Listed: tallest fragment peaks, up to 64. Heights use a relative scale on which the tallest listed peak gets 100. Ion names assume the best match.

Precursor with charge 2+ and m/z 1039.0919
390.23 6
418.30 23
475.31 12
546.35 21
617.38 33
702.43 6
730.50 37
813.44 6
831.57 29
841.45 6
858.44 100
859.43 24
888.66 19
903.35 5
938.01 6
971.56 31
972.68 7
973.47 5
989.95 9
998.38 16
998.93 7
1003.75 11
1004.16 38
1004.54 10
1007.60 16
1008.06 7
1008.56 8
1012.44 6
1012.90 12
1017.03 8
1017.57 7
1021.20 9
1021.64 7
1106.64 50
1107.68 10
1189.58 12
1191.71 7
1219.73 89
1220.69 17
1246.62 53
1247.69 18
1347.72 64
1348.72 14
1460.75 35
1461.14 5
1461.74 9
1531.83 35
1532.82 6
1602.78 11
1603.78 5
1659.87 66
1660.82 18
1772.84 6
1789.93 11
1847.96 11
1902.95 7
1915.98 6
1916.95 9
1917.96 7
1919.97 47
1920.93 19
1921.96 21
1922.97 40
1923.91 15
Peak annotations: y7 858.44; b10 1219.73; y16 1659.87; y12 1347.72; y11 1246.62; b9 1106.64; b5 730.50; y14 1531.83; y13 1460.75; b4 617.38; y8 971.56; b6 831.57; y7+i 859.43; b1 418.30; b3 546.35; b7 888.66; y16+i 1660.82; y11+i 1247.69; b10+i 1220.69; a8 1007.60; y12+i 1348.72; b2 475.31; y10 1189.58; y15 1602.78; b15 1789.93; b9+i 1107.68; b16 1902.95; y8+i 972.68; b8-H2O 1017.57; a10 1191.71; a5 702.43; y14+i 1532.82; y7-NH3 841.45; b6-H2O 813.44; a1 390.23; y15+i 1603.78
What it could be: {"[TMTpro]-LGAALTGFALPWSAEIR": "near certain"}
Mods: a TMTpro tag on the N-terminus
Chemical formula: C91[13C]7H154N22[15N]2O25
Calculated monoisotopic mass: 2076.1693 Da
Error: -0.0 ppm
Matched intensity: 72%
Backbone bonds with an ion: 11 of 16
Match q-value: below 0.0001
Protein match: Polyketide synthase (KY5_6753, A0A291QJ79)
Protein's organism: Streptomyces formicae
Neutral mass: 2076.169 Da
Residues whose order the peaks leave open: F8-A9, P11-E15

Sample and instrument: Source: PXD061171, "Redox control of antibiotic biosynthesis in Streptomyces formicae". This one is from Streptomyces formicae. Protease for the digest: trypsin. Tandem mass spectra were obtained on Orbitrap Eclipse by means of CID fragmentation. Fragment tolerance: 0.5 m/z.